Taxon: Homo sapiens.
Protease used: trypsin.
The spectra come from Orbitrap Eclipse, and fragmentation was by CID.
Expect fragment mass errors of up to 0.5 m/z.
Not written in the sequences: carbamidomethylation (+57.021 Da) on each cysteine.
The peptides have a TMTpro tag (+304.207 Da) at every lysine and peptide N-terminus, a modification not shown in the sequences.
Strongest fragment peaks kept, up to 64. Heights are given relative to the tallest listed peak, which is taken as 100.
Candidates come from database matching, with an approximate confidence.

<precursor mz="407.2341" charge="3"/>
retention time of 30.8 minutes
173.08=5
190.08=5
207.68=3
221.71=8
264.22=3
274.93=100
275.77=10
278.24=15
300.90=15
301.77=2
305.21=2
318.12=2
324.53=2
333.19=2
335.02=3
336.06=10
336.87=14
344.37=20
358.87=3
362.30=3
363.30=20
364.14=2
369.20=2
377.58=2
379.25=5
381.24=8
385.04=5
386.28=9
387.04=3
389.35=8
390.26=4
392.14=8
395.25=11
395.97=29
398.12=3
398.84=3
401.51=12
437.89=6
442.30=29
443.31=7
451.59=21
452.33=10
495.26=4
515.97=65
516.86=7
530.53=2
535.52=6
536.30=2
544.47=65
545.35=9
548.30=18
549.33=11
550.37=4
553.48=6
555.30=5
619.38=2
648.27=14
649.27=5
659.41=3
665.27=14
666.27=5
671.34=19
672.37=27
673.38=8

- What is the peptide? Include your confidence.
  HIPHIQGN
How sure: firm, 98%
Alternatives: none

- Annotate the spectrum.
  544.47: b7 2+, 515.97: b6 2+, 442.30: b1, 344.37: b6 3+, 278.24: b2 2+, 665.27: y6, 401.51: p-H2O 3+, 395.25: b4 2+, 386.28: b4-H2O 2+, 443.31: b1 13C, 555.30: b2, 666.27: y6 13C, 190.08: y2, 318.12: y3

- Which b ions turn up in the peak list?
  b1, b2, b4, b6 and b7.

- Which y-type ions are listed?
  y2, y3 and y6.